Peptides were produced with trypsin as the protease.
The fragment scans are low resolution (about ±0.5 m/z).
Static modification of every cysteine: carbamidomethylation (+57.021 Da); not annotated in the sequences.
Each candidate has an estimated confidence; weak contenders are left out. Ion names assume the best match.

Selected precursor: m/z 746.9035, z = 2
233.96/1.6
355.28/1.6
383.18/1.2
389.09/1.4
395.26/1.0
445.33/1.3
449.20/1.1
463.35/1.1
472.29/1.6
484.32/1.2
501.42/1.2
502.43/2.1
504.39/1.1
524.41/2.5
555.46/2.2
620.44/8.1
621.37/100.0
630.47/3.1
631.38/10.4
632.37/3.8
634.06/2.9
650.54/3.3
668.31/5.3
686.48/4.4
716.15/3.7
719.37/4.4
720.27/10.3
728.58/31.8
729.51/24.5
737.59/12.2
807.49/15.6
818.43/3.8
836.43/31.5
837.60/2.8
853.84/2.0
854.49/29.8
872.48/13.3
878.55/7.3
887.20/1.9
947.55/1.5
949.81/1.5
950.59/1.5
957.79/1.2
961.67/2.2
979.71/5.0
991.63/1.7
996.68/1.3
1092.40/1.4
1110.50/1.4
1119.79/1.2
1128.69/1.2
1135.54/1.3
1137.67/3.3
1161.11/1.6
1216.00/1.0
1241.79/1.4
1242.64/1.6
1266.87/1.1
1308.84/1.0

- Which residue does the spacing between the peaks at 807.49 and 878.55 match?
  With a residue mass of 71.04, alanine (A) matches the gap of 71.06.

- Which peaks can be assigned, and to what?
  m/z 524.41: y5
m/z 621.37: y6
m/z 807.49: y8
m/z 878.55: y9
m/z 979.71: y10
m/z 1137.67: y12
m/z 634.06: y13^2
m/z 686.48: b7
m/z 872.48: b9
m/z 961.67: y10-18
m/z 668.31: b7-18
m/z 854.49: b9-18

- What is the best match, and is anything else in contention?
  #1 ILEGTTASVPPQGGR(+10) [high]

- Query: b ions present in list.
  b7 and b9.

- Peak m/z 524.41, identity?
  What appears at m/z 524.41 is y5, namely the last 5 residues (PQGGR), charge 1+.